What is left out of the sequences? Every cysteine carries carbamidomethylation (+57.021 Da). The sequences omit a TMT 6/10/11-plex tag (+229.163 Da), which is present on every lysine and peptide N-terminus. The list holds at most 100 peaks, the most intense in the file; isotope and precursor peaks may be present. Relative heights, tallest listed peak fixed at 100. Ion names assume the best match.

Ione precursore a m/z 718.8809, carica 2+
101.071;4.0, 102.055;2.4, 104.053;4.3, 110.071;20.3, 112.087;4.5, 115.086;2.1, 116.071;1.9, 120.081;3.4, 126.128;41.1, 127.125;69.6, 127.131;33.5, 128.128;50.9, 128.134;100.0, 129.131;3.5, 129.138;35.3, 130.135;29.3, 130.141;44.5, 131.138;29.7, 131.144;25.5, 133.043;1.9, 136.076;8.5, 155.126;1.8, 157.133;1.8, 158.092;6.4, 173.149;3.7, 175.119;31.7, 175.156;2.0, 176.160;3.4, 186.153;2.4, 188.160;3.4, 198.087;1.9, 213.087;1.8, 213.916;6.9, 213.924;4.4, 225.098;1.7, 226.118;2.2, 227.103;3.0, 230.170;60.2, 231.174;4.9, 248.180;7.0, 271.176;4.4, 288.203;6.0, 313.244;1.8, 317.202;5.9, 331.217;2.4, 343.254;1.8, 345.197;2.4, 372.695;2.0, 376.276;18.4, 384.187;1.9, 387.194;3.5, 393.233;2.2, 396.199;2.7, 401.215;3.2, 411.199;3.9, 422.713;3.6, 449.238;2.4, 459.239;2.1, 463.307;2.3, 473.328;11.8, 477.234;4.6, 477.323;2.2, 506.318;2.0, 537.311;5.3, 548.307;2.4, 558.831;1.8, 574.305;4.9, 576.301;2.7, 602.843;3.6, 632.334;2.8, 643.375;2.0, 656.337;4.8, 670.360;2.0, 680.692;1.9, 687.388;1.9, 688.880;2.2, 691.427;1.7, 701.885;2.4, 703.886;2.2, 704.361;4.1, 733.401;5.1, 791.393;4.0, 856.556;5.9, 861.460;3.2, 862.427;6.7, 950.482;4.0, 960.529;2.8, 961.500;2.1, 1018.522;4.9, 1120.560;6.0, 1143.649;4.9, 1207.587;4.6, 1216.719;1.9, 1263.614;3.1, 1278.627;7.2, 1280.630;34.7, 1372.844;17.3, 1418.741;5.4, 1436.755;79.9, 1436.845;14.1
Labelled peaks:
y1 +R	175.119
y2 +L	288.203
y7	733.401
y8 +Q	861.460
y9 +V	960.529
y10 +C	1120.560
b1 +S	317.202
b2 +C	477.234
b3 +V	576.301
b4 +Q	704.361
b5 +S	791.393
b6 +A	862.427
b7 +V	961.500
b8 +G	1018.522
y1-NH3	158.092
y2-NH3	271.176
y4-NH3	459.239
a2	449.238
a3	548.307
parent	1436.755
Imm-Q	101.071
Imm-M	104.053
Imm-R-NH3	112.087
Imm-C(cam)	133.043
cleaved tag	230.170
reporter	126.128
reporter	127.125
reporter	127.131
reporter	128.128
reporter	128.134
reporter	129.131
reporter	129.138
reporter	130.135
reporter	130.141
reporter	131.138
reporter	131.144
cleaved tag 13C	231.174
Suggested sequence: SCVQSAVGMLR, 0.99
Molecular formula: C56[13C]4H106N17[15N]O18S2; Precursor error: -0.4 ppm; Explained intensity: 71%; Organism: Homo sapiens; Neutral mass: 1435.747 Da; Stretches of unproven order: none

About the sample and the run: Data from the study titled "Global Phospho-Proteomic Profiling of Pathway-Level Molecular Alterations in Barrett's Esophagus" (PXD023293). The material is from Homo sapiens. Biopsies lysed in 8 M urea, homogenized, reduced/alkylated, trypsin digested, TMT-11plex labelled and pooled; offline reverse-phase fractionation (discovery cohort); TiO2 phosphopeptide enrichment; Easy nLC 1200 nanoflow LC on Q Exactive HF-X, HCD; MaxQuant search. enzyme=trypsin. The data come from Q Exactive HF-X. Fragment peaks have been charge-reduced to 1+ wherever their charge could be determined.